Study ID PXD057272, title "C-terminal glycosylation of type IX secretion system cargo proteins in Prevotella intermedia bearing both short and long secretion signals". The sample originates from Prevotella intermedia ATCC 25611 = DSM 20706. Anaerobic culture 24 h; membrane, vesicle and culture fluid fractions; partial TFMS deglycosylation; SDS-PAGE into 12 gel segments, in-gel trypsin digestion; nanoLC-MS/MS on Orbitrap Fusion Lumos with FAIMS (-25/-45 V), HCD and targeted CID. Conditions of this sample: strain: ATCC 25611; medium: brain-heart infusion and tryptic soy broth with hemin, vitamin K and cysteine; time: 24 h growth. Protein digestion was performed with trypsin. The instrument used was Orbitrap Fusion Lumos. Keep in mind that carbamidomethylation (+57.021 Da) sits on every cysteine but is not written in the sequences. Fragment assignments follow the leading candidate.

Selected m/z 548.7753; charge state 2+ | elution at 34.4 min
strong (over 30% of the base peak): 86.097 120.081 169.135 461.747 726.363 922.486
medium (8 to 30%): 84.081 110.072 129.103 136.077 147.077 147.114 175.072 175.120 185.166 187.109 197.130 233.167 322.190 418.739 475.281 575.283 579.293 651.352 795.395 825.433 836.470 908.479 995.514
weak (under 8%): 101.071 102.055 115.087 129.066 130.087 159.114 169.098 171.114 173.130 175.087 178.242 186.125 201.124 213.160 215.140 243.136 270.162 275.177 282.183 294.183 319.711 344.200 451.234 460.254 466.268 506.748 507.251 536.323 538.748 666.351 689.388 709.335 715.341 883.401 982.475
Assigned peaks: 101.071 imm Q; 102.055 imm E; 120.081 imm F; 147.077 a2; 175.072 b2; 175.120 y1; 322.190 y2; 344.200 int(PVF); 451.234 y3; 461.747 y7^2; 579.293 y4; 709.335 y5-NH3; 726.363 y5; 825.433 y6; 922.486 y7
First choice: SSPVFQEFR, probability 99%
Modified residues: none; Calculated mass: 1095.5349 Da; Explained intensity: 41%; Backbone bonds with an ion: 7 of 8; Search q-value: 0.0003; Protein match: CRISPR-associated endonuclease Cas9 (cas9, A0A2M8M9S1); Precursor neutral mass: 1095.536 Da
Probable second peptide in the scan: VSIEEATAFK, charge 2, m/z 547.79; its peaks: 147.114 y1; 187.109 b2; 294.183 y2; 466.268 y4; 666.351 y6; 795.395 y7; 908.479 y8; 995.514 y9